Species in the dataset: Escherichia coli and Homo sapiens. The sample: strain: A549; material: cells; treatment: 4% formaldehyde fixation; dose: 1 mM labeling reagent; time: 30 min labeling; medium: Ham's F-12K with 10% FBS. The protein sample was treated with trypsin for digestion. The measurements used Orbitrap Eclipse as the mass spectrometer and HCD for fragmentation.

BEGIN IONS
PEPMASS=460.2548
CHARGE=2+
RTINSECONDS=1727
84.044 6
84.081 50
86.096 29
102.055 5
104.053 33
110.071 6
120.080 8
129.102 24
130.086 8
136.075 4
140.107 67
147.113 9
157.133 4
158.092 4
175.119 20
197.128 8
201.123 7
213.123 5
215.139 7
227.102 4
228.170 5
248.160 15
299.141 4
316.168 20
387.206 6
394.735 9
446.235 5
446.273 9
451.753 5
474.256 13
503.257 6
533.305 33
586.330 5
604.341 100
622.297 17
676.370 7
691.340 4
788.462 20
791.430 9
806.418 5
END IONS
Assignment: MK[Propionyl]ASGTLR (0.90)
Modified residues: propionylation on K2; Calculated monoisotopic mass: 918.4957 Da; Mass error: -0.7 ppm; Intensity explained: 51%; Bonds covered: 5 of 7
Assigned peaks: imm. L/I (86.096), imm. M (104.053), y1-NH3 (158.092), y1 (175.119), internal TL-H2O (197.128), internal TL (215.139), b2-NH3 (299.141), b2 (316.168), b3 (387.206), y7 2+ (394.735), y4 (446.273), y5 (533.305), y6-H2O (586.330), y6 (604.341), y7 (788.462)